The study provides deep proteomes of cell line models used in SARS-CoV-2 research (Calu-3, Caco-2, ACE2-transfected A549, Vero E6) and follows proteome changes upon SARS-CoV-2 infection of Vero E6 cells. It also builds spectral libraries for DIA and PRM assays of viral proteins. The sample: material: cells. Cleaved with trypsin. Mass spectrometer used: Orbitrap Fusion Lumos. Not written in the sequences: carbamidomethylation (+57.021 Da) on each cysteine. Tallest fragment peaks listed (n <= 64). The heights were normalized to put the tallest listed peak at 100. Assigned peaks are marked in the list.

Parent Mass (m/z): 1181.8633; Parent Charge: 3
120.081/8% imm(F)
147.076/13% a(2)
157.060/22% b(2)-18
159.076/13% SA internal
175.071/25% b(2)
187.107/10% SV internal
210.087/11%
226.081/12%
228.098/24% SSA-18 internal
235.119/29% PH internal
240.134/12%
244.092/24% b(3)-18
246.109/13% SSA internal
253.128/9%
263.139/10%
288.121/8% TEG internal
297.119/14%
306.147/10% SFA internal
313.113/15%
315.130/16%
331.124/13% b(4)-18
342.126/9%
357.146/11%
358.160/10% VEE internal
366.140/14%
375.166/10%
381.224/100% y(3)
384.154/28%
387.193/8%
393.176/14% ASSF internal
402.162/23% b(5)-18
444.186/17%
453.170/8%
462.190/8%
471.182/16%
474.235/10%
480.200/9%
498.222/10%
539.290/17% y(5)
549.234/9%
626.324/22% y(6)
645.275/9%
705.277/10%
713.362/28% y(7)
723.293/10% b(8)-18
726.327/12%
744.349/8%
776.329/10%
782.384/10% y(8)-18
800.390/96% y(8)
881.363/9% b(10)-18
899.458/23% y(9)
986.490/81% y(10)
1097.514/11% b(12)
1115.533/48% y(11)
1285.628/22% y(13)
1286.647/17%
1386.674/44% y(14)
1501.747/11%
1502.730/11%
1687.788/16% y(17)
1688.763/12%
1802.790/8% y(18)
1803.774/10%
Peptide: SSSSASSFASVVEETEGVDGEDTGLESVSSSGTPHK
Certainty: 0.90
Modified residues: none
Monoisotopic mass: 3542.5656 Da
Precursor mass error: +0.7 ppm
Backbone bonds with an ion: 14 of 35
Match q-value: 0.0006
Precursor neutral mass: 3542.568 Da